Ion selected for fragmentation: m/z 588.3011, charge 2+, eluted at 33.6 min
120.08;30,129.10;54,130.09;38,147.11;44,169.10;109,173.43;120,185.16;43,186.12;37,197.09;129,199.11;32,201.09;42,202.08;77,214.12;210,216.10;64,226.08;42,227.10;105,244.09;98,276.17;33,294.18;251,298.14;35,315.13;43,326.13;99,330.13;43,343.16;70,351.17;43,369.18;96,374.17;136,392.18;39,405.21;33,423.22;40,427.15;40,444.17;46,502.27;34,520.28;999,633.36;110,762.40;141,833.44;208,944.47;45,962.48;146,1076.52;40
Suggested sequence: VNEAEIPEFK
Confidence: very strong, 99%
Competing matches: none
Modifications: none
Error: +0.5 ppm
Explained peaks:
520.28 y4
294.18 y2
214.12 b2
833.44 y7
962.48 y8
762.40 y6
374.17 internal-PEF
197.09 b2-NH3
633.36 y5
227.10 internal-PE
326.13 b3-NH3
244.09 internal-NE
343.16 b3
216.10 internal-NE-CO
129.10 y1-H2O
444.17 internal-NEAE
944.47 y8-H2O
147.11 y1
330.13 internal-EAE
315.13 internal-NEA
226.08 internal-NE-H2O
201.09 internal-EA
1076.52 y9
423.22 y3
130.09 y1-NH3
186.12 a2
502.27 y4-H2O
276.17 y2-H2O
405.21 y3-H2O
199.11 internal-PE-CO
120.08 imm F

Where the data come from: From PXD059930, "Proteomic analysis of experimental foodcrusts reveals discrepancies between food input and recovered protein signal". Peptides were generated by digestion with trypsin. Fragmentation by HCD; spectra measured on Orbitrap Fusion.